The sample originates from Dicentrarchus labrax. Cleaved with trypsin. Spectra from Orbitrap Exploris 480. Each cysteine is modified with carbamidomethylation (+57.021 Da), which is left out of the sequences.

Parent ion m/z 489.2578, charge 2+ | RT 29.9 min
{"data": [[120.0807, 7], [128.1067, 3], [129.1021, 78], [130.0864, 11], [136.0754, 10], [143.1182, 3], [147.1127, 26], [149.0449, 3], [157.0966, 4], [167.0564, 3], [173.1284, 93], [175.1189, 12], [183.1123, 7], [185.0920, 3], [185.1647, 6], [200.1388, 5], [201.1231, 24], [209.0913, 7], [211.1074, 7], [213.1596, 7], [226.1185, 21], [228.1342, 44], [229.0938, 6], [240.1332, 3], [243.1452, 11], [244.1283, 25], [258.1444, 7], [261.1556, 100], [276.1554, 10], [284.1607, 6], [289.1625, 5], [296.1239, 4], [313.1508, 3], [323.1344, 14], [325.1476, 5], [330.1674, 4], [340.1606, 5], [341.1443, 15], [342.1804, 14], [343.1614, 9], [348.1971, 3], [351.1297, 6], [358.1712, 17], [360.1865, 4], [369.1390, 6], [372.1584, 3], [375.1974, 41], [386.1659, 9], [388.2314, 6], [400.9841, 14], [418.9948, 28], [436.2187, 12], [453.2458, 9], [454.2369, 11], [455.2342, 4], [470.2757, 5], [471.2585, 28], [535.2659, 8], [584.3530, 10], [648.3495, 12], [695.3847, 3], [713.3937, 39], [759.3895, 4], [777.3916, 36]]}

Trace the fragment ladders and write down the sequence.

At charge 2+, a precursor m/z of 489.2578 gives a neutral mass of 976.501 Da.

For the y series, read from the C-terminus and start from water plus a proton (19.018):
y1 175.1189: +156.1011 = R
y2 289.1625: +114.0436 = N
y3 388.2314: +99.0689 = V
y4 535.2659: +147.0345 = M(+15.99)
y5 648.3495: +113.0836 = L/I
y6 777.3916: +129.0421 = E
From the last y ion up to MH+: 200.12 = a gap that may be L/I + S, or T + V (this step gives no order)

Stepping through the b ions from the N-terminus, beginning from a proton (1.007):
b2 201.1231: +200.1158 = a gap that may be L/I + S, or T + V (this step gives no order)
b3 330.1674: +129.0443 = E

Together the steps give <gap 200.1158>ELM[+15.9949]VNR, with each open stretch written as its mass. L = Leu or Ile.

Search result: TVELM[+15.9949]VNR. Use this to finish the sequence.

TV weighs 200.116, for the gap of 200.1158.
The peptide's calculated mass is 976.501 Da.

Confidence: confident, 99%
Annotated peaks: 173.13 [a2+], 175.12 [y1+], 183.11 [b2-H2O+], 201.12 [b2+], 289.16 [y2+], 330.17 [b3+], 388.23 [y3+], 535.27 [y4+], 584.35 [y5-CH4SO+], 648.35 [y5+], 713.39 [y6-CH4SO+], 777.39 [y6+]